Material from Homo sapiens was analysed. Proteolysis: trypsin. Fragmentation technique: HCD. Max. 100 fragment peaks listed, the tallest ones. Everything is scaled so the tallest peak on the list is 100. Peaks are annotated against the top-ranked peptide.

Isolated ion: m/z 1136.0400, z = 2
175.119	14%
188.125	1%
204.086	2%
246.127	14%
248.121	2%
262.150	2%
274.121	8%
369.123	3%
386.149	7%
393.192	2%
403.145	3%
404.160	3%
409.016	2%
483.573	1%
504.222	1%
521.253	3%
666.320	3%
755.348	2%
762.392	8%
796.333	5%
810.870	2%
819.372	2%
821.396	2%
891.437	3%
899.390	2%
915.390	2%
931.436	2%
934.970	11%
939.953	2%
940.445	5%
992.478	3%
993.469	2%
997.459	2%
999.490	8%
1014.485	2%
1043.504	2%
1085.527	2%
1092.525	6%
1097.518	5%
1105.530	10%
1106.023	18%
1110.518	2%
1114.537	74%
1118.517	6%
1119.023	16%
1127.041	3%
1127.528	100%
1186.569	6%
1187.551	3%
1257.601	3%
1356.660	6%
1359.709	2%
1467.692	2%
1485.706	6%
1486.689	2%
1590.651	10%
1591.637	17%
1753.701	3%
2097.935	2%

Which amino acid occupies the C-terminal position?
R (arginine).

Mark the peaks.
175.119 y1+, 262.150 y2+, 393.192 y3+, 521.253 y4+, 762.392 y6+, 891.437 y7+, 992.478 y8+, 1186.569 y10+, 1257.601 y11+, 1356.660 y12+, 1485.706 y13+, 821.396 y14++, 934.970 y16++, 999.490 y17++, 403.145 b3+, 1014.485 b8+, 1085.527 b9+, 755.348 b13++, 819.372 b14++, 939.953 b16++, 504.222 y4-NH3+, 1467.692 y13-H2O+, 997.459 b8-NH3+, 810.870 b14-NH3++, 931.436 b16-NH3++, 1127.041 precursor-H2O++, 1127.528 precursor-NH3++

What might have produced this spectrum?
(carb)-TEELNREVAGHTEQLQMSR, probability 99%

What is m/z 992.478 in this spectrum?
m/z 992.478 is identified as y8+, representing the last 8 residues (TEQLQMSR), charge 1+.

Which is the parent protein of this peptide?
Keratin, type I cytoskeletal 19 (KRT19, P08727), residues 275 to 293.

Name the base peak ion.
The annotation at m/z 1127.528 is precursor-NH3++, which stands for the whole peptide after loss of ammonia.